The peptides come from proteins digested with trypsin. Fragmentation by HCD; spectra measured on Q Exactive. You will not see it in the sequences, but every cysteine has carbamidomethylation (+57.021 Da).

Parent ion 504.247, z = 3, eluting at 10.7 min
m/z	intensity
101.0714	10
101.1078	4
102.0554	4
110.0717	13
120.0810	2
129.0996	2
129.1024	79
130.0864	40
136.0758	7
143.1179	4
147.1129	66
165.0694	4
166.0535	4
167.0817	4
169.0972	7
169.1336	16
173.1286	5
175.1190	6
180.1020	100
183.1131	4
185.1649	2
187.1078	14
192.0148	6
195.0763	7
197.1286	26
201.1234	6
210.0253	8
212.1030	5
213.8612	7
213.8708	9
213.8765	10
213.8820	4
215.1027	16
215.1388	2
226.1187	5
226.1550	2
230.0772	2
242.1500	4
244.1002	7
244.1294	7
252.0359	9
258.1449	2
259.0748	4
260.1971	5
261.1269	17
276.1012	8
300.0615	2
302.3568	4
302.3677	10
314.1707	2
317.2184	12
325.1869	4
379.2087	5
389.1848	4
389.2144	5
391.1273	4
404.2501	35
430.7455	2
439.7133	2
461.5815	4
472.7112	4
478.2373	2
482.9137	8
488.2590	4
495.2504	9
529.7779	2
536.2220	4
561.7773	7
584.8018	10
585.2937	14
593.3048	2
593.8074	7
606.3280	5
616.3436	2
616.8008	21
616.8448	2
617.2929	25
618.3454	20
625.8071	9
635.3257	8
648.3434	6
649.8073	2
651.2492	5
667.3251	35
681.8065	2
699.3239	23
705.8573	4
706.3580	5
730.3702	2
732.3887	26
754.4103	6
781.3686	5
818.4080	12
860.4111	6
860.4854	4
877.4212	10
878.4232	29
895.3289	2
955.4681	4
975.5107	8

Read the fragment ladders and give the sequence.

A precursor at m/z 504.247 with charge 3+ means a neutral mass of 1509.719 Da.

y ions, from the C-terminus, starting at water plus a proton (19.018):
y1 147.1129: +128.0951 = K
y2 260.1971: +113.0842 = L/I
y3 317.2184: +57.0213 = G
y4 404.2501: +87.0317 = S
y6 618.3454: +214.0953 = a mass that would fit D + V
y7 732.3887: +114.0433 = N
y8 860.4854: +128.0967 = K
y9 975.5107: +115.0253 = D
Delta (MH+ - last y): 535.22 = a gap that this step does not resolve

Here is the b series, read from the N-terminus and starting from a proton (1.007):
b2 261.1269: +260.1196 = a mass that would fit L/I + M(+15.99), or P + Y
b3 389.1848: +128.0579 = Q
b4 536.2220: +147.0372 = M(+15.99)
b5 651.2492: +115.0272 = D

What the steps support is [260.1196]QM[+15.9949]DKN[214.0953]SGLK; they leave the rest open. L = Leu or Ile.

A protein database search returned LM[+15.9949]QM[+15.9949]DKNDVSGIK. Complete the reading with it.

LM[+15.9949] accounts for the 260.1196 gap (calc. 260.119).
DV accounts for the 214.0953 gap (calc. 214.095).
The peptide's calculated mass is 1509.717 Da.

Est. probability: 99%
Peak identities: 129.10 = y1-H2O, 147.11 = y1, 130.09 = y1-NH3, 404.25 = y4, 667.33 = y12-CH4SO^2, 197.13 = b2-CH4SO, 732.39 = y7, 617.29 = y11-NH3^2, 699.32 = y12^2, 616.80 = y11-H2O^2, 618.35 = y6, 261.13 = b2, 317.22 = y3, 101.07 = immonium Q, 625.81 = y11^2, 482.91 = parent-CH4SO^3, 975.51 = y9, 561.78 = y10^2, 593.81 = y11-CH4SO^2, 244.13 = internal VSG, 226.12 = internal VSG-H2O, 260.20 = y2, 651.25 = b5, 860.49 = y8, 389.18 = b3, 325.19 = b3-CH4SO, 101.11 = immonium K, 536.22 = b4, 391.13 = internal QM[+15.9949]D, 488.26 = y9^2, 258.14 = internal SGI, 430.75 = y8^2, 529.78 = y10-CH4SO^2